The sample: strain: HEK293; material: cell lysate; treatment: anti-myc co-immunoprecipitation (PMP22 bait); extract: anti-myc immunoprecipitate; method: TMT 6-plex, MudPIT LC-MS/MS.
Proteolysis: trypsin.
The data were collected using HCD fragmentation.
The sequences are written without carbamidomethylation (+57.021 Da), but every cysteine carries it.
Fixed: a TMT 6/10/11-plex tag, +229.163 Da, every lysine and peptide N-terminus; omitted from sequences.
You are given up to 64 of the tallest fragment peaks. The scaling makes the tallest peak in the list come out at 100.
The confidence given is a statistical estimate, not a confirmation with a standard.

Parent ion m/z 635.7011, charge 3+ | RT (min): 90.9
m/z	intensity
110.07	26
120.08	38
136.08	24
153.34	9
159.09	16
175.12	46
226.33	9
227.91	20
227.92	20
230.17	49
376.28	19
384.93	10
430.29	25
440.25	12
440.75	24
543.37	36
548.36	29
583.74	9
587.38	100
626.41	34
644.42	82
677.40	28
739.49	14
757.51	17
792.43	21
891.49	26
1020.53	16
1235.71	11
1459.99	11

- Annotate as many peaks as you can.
  imm(F) 120.08
y1 175.12
tag ion 230.17
b2 430.29
b3 543.37
y4 548.36
b4-H2O 626.41
b4 644.42
y5 677.40
b5-H2O 739.49
b5 757.51
y6 792.43
y7 891.49
y8 1020.53

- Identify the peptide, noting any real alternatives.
  SLLTIQEVDEFLLR (99%)

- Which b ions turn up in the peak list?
  b2, b3, b4 and b5.

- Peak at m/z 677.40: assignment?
  You are looking at y5 at m/z 677.40, which corresponds to the last 5 residues (EFLLR), charge 1+.

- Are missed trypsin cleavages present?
  None.

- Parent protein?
  DNA ligase 3 (LIG3, P49916), residues 370 to 383.